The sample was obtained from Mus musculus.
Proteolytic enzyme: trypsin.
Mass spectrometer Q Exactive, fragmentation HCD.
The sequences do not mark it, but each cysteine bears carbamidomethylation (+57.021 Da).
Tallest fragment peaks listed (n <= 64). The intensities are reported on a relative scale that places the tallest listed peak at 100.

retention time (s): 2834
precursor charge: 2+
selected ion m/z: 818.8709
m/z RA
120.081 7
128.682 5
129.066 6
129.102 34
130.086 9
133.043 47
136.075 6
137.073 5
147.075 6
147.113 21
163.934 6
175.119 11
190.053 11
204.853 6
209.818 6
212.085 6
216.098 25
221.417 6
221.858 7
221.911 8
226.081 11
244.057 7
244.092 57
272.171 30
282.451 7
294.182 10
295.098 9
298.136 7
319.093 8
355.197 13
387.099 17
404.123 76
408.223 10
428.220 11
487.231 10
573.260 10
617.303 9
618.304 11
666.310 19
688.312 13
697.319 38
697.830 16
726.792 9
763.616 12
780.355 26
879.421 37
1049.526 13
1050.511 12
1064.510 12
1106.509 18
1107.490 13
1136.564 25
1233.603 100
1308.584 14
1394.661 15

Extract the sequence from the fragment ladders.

Precursor m/z = 818.8709, charge = 2+, neutral mass = 1635.727 Da.

We read the y series from the C-terminus, starting from water plus a proton (19.018):
y1 147.113: +128.095 = K
y2 294.182: +147.069 = F
y3 408.223: +114.041 = N
y5 666.310: +258.087 = maybe E + E
y6 780.355: +114.045 = N
y7 879.421: +99.066 = V
y9 1049.526: +170.105 = a gap that could be A + V, or G + L/I
y10 1136.564: +87.038 = S
y11 1233.603: +97.039 = P
From the end of the y ladder to the whole peptide (MH+): 403.13 = a gap of unknown composition

With a proton (1.007) as the starting point, the b ladder from the N-terminus reads:
b2 244.092: +243.085 = a gap that could be D + Q, or E + N, or G + W
b3 404.123: +160.031 = C(+57.02)

From these steps alone: <243.085>CPS<170.105>VN<258.087>NFK.

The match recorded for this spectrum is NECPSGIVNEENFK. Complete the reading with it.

NE accounts for the 243.085 gap (calc. 243.086).
GI accounts for the 170.105 gap (calc. 170.106).
EE accounts for the 258.087 gap (calc. 258.085).
The peptide's calculated mass is 1635.720 Da.

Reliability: 99%
Fragment assignments:
120.081	imm(F)
129.102	y1-H2O
130.086	y1-NH3
133.043	imm(C(cam))
147.113	y1
216.098	a2
226.081	b2-H2O
244.092	b2
294.182	y2
355.197	int. PSGI
387.099	b3-NH3
404.123	b3
408.223	y3
617.303	y11++
666.310	y5
688.312	y12-H2O++
697.319	y12++
780.355	y6
879.421	y7
1049.526	y9
1136.564	y10
1233.603	y11